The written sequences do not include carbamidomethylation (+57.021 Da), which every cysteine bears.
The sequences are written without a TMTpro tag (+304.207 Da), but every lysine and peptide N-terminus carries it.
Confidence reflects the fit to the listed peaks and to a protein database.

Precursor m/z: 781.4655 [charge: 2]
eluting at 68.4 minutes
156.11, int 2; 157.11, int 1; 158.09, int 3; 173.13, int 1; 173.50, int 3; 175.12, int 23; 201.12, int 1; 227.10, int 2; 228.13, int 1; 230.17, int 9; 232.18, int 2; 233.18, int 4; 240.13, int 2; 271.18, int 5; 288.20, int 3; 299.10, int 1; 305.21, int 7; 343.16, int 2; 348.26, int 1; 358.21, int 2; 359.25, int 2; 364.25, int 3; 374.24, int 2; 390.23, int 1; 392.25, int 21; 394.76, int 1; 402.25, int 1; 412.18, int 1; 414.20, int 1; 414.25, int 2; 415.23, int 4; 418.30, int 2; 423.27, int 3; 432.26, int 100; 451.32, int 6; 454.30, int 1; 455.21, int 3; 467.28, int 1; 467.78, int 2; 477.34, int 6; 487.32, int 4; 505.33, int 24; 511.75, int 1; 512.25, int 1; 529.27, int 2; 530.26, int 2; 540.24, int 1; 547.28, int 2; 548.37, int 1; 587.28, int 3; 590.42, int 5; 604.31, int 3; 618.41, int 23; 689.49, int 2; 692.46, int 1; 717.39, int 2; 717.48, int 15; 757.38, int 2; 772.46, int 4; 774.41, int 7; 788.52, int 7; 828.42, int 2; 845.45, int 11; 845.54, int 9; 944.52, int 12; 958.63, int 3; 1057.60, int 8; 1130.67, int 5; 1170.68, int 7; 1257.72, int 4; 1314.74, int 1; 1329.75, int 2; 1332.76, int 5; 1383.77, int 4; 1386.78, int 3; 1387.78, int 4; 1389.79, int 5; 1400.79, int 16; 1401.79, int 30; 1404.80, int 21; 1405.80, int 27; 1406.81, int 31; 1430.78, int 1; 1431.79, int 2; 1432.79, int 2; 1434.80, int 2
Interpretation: SLIVAGLGDGSIR
Chance of being right: 99%
Elemental formula: C62[13C]7H121N17[15N]2O21; Precursor mass error: +0.3 ppm; Bond coverage: 11 of 12; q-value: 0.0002; From protein: Regulatory associated protein of MTOR, complex 1 (Rptor, D3ZDU2); Species: Rattus norvegicus; Observed mass: 1560.916 Da; Order not shown by the fragments: G10-S11
Matched peaks: 432.26 -> y4+; 505.33 -> b2+; 175.12 -> y1+; 618.41 -> b3+; 392.25 -> b1+; 717.48 -> b4+; 944.52 -> y10+; 845.45 -> y9+; 845.54 -> b6+; 1057.60 -> y11+; 1170.68 -> y12+; 788.52 -> b5+; 774.41 -> y8+; 305.21 -> intact tag; 477.34 -> a2+; 1130.67 -> b9+; 271.18 -> y2-NH3+; 590.42 -> a3+; 415.23 -> y4-NH3+; 772.46 -> precursor-H2O++; 487.32 -> b2-H2O+; 364.25 -> a1+; 604.31 -> y6+; 158.09 -> y1-NH3+; 288.20 -> y2+; 958.63 -> b7+; 587.28 -> y6-NH3+; 547.28 -> y5+; 414.25 -> y4-H2O+; 828.42 -> y9-NH3+; 530.26 -> y5-NH3+; 717.39 -> y7+; 343.16 -> internal GLGD; 757.38 -> y8-NH3+; 689.49 -> a4+; 529.27 -> y5-H2O+; 358.21 -> y3-NH3+; 228.13 -> internal VAG; 173.13 -> internal SI-CO; 201.12 -> internal SI; 157.11 -> y1-H2O+

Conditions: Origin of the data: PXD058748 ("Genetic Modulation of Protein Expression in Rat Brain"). Source species: Rattus norvegicus. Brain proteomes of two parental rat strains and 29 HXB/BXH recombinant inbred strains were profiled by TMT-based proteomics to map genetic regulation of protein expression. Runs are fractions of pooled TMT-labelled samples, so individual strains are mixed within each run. Conditions of this sample: material: whole brain. The protease here was trypsin. Data were collected with HCD fragmentation on Orbitrap Fusion.